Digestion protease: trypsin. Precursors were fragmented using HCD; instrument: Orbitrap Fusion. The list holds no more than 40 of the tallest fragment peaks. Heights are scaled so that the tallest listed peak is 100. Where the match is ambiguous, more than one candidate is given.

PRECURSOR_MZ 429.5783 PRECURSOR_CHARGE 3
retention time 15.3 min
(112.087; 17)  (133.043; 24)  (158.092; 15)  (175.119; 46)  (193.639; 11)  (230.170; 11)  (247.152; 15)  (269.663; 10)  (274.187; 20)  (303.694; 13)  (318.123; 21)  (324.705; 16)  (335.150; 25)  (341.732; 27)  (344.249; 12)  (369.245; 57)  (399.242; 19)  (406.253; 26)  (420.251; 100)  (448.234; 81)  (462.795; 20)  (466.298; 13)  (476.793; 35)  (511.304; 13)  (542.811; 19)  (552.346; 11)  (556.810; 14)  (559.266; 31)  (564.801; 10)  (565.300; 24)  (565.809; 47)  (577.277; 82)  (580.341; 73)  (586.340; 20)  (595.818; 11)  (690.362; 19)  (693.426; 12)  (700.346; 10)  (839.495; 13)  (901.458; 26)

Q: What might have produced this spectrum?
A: {"(tmt)-RPNIELC(cam)R": "firm"}

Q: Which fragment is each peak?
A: y1 = 175.119, y2 = 335.150, y3 = 448.234, y4 = 577.277, y5 = 690.362, y7 = 901.458, b1(2+) = 193.639, b5 = 839.495, b5(2+) = 420.251, b6(2+) = 476.793, b7(2+) = 556.810, y1-NH3 = 158.092, y2-NH3 = 318.123, y4-H2O = 559.266, b2-NH3 = 466.298, b3-NH3 = 580.341, b4-NH3 = 693.426, immonium R-NH3 = 112.087, immonium C(cam) = 133.043, tag ion = 230.170

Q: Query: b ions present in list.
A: b1, b5, b6 and b7.